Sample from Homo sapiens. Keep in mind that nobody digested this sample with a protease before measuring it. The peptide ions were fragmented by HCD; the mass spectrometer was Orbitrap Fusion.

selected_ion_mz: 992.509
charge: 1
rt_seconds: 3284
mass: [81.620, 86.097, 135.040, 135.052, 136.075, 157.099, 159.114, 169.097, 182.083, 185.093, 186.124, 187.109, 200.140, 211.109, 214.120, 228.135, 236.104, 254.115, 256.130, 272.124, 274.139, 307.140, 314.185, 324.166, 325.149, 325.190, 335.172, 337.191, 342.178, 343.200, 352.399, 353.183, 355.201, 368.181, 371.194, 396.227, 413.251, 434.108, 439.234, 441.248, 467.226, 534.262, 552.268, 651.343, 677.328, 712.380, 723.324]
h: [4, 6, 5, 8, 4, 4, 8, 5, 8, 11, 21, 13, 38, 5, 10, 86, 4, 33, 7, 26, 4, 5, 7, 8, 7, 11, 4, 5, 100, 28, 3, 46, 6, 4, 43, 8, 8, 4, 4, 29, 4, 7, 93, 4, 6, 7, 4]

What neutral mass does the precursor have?
Subtract 1.00728 from the m/z and multiply the result by 1: 991.502 Da.

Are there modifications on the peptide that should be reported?
None to report.

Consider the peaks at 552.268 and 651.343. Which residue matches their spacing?
The gap comes to 99.075. The residue that fits is valine (V), residue mass 99.068.

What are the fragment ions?
mz,ion
182.083,y1 +Y
368.181,y3 +SV
552.268,y5 +PS
651.343,y6 +V
228.135,b2 +NI
342.178,b3 +N
441.248,b4 +V
534.262,y5-18
200.140,a2
314.185,a3
413.251,a4
157.099,int(PS-28)
159.114,int(SV-28)
169.097,int(SV-18)
185.093,int(PS)
186.124,int(NV-28)
187.109,int(SV)
214.120,int(NV)
254.115,int(PSS-18)
256.130,int(SSV-18)
272.124,int(PSS)
274.139,int(SSV)
371.194,int(VPSS)
86.097,imm(L/I)
136.075,imm(Y)

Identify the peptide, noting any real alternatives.
1. NINVPSSVY 0.98